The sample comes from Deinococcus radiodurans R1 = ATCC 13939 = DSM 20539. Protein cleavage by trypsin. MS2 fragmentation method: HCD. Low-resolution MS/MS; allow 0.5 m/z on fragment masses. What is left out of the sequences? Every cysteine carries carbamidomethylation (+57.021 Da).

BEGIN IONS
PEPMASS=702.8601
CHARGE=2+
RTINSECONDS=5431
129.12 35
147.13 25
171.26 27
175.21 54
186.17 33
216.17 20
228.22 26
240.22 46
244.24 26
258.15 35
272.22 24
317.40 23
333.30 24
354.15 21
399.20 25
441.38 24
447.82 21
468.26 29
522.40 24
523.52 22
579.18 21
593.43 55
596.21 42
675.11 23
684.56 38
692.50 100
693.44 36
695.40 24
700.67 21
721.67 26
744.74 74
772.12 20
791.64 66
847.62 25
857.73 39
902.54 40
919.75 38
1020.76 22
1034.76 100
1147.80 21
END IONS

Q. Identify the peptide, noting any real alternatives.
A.
1. EQIDQVVAAFER (confidence 99%)

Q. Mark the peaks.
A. 175.21: y1, 240.22: b2-H2O, 258.15: b2, 354.15: b3-NH3, 468.26: b4-H2O, 522.40: y4, 593.43: y5, 692.50: y6, 693.44: y6 isotope, 695.40: b6-H2O, 791.64: y7, 919.75: y8, 1034.76: y9, 1147.80: y10

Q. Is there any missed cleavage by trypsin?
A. No site was missed.

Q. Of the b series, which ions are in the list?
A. b2.